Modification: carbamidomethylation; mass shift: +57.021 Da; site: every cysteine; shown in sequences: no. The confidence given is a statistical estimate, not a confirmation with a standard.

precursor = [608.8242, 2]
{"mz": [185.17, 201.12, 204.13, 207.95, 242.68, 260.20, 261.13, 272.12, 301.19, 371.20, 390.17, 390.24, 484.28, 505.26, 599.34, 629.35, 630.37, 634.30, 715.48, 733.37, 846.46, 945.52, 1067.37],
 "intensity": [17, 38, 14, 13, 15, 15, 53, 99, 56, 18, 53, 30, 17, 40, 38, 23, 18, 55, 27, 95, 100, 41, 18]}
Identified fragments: y(4) (390.24) | y(5) +N(deam) (505.26) | y(6) +E (634.30) | y(7) +V (733.37) | y(8) +L (846.46) | y(9) +V (945.52) | b(3) +AAE (272.12) | b(4) +V (371.20) | b(5) +L (484.28)
ID: AAEVLVEN(deam)GSVK (prob. 98%)
Modifications: deamidation on N8 | Elemental formula: C52H89N13O20 | Calculated monoisotopic mass: 1215.6347 Da | Matched intensity: 56% | Bond coverage: 6 of 11 | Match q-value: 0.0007 | Protein match: Diaminopimelate decarboxylase (lysA, O67262) | Protein positions: 391-402 | Measured neutral mass: 1215.634 Da | Order taken from the database: A1-E3, G9-K12

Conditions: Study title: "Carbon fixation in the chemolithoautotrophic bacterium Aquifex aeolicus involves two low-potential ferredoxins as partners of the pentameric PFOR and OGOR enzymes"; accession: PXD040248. Biological source: Aquifex aeolicus. Cleavage enzyme: trypsin. Fragmentation: HCD; instrument: Q Exactive.